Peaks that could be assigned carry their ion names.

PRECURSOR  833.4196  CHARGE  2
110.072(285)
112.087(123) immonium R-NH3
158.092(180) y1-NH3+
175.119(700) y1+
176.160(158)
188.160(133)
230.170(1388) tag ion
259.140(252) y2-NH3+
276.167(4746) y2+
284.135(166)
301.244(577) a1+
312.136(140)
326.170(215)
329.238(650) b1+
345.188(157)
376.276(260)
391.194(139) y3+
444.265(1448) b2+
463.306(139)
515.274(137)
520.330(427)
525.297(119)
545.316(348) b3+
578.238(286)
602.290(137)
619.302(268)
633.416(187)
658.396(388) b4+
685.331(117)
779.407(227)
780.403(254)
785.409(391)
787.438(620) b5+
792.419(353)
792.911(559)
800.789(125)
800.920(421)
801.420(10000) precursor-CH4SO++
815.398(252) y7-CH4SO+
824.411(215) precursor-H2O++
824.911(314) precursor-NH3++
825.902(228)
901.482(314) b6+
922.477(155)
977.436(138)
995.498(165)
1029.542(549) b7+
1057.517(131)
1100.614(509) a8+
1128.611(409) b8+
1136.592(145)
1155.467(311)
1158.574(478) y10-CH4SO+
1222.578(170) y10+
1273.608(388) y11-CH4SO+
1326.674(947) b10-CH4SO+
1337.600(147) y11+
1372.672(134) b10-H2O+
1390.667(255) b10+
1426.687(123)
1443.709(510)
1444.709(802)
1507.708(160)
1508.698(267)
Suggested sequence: (tmt)-VDTLENQVM(ox)DTR
Confidence: near certain
Modifications: a TMT 6/10/11-plex tag on the N-terminus and oxidation on M9 | Elemental formula: C65[13C]4H117N18[15N]O26S | Precursor mass error: +0.2 ppm | Cleavages seen: 11 of 11 | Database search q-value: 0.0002 | Protein's organism: Mus musculus

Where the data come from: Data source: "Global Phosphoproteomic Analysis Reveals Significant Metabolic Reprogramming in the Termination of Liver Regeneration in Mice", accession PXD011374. The origin of the sample is Mus musculus. Recorded for this sample: material: liver; extract: phosphopeptides (IMAC enrichment). The digestion used trypsin. The measurements used Q Exactive Plus as the mass spectrometer and HCD for fragmentation.